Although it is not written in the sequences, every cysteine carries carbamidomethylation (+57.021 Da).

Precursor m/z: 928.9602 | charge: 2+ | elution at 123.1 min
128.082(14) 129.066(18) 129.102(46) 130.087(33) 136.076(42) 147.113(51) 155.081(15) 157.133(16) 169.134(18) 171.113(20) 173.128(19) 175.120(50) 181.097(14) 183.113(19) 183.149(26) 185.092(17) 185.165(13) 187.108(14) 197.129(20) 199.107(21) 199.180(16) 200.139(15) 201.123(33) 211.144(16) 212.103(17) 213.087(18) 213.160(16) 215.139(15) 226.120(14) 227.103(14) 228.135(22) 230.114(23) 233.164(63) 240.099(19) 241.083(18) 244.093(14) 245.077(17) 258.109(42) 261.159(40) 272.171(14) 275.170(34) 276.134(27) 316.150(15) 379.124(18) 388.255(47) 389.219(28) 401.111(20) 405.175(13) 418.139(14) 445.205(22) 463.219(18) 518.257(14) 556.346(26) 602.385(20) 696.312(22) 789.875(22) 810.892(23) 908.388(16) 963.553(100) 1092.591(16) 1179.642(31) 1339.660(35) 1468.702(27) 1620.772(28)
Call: LFQECSEPTYTILGAK (confidence 99%)
Molecular formula: C83H129N19O27S
Theoretical neutral mass: 1855.9026 Da
Share of listed intensity explained: 62%
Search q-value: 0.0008
Taxon: Caenorhabditis elegans
Residues whose order the peaks leave open: L1-F2, P8-Y10, T11-I12, G14-A15
Peak assignments: 147.11: y1 | 275.17: y3 | 388.26: y4 | 602.39: y6 | 963.55: y9 | 1092.59: y10 | 1179.64: y11 | 1339.66: y12 | 1468.70: y13 | 261.16: b2 | 389.22: b3 | 518.26: b4 | 129.10: y1-H2O | 130.09: y1-NH3 | 200.14: y2-H2O | 201.12: y2-NH3 | 789.88: y14-H2O 2+ | 233.16: a2 | 129.07: int. GA | 171.11: int. LG | 181.10: int. PT-H2O | 197.13: int. TI-H2O | 199.11: int. PT | 215.14: int. TI | 227.10: int. EP | 230.11: int. QE-CO | 240.10: int. QE-H2O | 258.11: int. QE | 276.13: int. FQ | 405.18: int. FQE | 418.14: int. QEC | 463.22: int. PTYT | 136.08: immonium Y

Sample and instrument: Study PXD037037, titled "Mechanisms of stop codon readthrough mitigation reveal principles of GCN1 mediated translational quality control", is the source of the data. The study covers Caenorhabditis elegans and Homo sapiens. Proteins were subjected to digestion with trypsin. MS2 spectra: HCD, acquired on Q Exactive HF.